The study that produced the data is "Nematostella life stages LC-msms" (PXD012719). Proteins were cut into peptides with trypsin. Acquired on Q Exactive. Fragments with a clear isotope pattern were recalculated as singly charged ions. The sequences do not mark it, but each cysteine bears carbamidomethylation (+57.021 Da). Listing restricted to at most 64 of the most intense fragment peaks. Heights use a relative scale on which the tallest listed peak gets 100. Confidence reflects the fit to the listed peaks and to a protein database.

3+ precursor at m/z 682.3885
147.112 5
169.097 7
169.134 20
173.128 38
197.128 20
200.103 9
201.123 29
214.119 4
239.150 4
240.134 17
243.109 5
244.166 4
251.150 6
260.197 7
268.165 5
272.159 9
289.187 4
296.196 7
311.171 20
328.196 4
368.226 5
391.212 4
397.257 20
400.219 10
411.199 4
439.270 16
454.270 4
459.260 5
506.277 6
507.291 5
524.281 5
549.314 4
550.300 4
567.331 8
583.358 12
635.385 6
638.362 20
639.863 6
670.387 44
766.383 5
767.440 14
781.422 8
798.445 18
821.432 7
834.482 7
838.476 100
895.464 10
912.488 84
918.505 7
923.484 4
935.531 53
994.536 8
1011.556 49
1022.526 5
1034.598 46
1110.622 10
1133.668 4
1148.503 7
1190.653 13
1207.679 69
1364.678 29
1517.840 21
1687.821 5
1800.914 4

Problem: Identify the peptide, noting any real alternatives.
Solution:
1. SLAQKPAAAPVVNQSSVHLK: confident, 99%

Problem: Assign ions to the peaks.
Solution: {"y1": 147.112, "y2": 260.197, "y3": 397.257, "y5": 583.358, "y6": 670.387, "y7": 798.445, "y8": 912.488, "y9": 1011.556, "y9++": 506.277, "y10": 1110.622, "y11": 1207.679, "y12++": 639.863, "y15": 1517.840, "b2": 201.123, "b3": 272.159, "b4": 400.219, "b8": 767.440, "b9": 838.476, "b10": 935.531, "b11": 1034.598, "b12": 1133.668, "b12++": 567.331, "y7-NH3": 781.422, "y7-NH3++": 391.212, "y8-NH3": 895.464, "y9-NH3": 994.536, "y11-NH3": 1190.653, "b10-NH3": 918.505, "b10-H2O++": 459.260, "a2": 173.128, "a3": 244.166, "int(PA)": 169.097, "int(PV-CO)": 169.134, "int(PV)": 197.128, "int(AQ)": 200.103, "int(VN)": 214.119, "int(PAA)": 240.134, "int(NQ)": 243.109, "int(HL)": 251.150, "int(APV)": 268.165, "int(PVV)": 296.196, "int(PAAA)": 311.171, "int(AQK)": 328.196, "int(KPAA)": 368.226, "int(SSVH)": 411.199, "int(PAAAPV)": 507.291}

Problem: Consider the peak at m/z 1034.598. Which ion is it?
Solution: m/z 1034.598 is identified as b11, representing the first 11 residues (SLAQKPAAAPV), charge 1+.

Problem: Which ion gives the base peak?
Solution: m/z 838.476 is identified as b9, representing the first 9 residues (SLAQKPAAA), charge 1+.

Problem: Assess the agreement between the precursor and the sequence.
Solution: The theoretical m/z is 682.3883, which gives an error of +0.4 ppm.